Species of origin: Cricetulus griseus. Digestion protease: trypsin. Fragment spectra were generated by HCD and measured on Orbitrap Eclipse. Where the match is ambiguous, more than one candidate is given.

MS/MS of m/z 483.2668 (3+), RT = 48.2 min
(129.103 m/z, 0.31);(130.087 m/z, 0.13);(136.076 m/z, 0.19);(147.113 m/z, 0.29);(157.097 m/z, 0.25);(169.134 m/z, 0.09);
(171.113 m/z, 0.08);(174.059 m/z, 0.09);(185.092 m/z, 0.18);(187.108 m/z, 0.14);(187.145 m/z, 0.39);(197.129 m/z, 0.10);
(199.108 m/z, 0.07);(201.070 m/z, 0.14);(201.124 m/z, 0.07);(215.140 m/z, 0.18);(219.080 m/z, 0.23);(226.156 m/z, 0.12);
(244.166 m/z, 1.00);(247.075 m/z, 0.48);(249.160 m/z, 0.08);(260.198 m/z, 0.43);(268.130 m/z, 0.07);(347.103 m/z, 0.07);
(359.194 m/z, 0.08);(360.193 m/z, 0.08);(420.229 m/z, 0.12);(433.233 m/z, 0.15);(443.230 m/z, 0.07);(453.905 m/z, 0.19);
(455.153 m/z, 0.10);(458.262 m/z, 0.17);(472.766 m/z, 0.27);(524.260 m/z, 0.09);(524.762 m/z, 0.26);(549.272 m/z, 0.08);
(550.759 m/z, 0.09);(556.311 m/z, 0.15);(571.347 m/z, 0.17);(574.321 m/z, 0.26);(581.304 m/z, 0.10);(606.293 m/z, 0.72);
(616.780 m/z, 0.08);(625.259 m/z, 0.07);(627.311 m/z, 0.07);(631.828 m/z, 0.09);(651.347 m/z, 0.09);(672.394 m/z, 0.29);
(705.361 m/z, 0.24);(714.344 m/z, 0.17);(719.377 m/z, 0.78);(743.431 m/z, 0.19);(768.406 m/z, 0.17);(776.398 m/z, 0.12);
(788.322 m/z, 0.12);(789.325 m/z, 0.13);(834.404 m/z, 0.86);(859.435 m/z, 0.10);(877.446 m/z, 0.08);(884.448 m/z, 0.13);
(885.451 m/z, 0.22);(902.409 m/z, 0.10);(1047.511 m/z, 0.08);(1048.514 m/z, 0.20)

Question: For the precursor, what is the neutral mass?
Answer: It is 1446.779 Da, since (m/z − 1.00728) × 3 gives that value.

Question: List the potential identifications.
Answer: KSAVTSMATLVDPK [0.99]

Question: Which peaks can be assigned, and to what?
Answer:
147.113 → y1
244.166 → y2
359.194 → y3
458.262 → y4
571.347 → y5
672.394 → y6
743.431 → y7
574.321 → b6
705.361 → b7
776.398 → b8
877.446 → b9
651.347 → b13^2
129.103 → y1-H2O
130.087 → y1-NH3
226.156 → y2-H2O
199.108 → b2-NH3
556.311 → b6-H2O
859.435 → b9-H2O
Further peaks fit a co-eluting peptide: SPTLYGISHDDLK/3 at m/z 482.58, with b2 185.092, y2 260.198, y5 627.311, y6 714.344, y8 884.448, y9 1047.511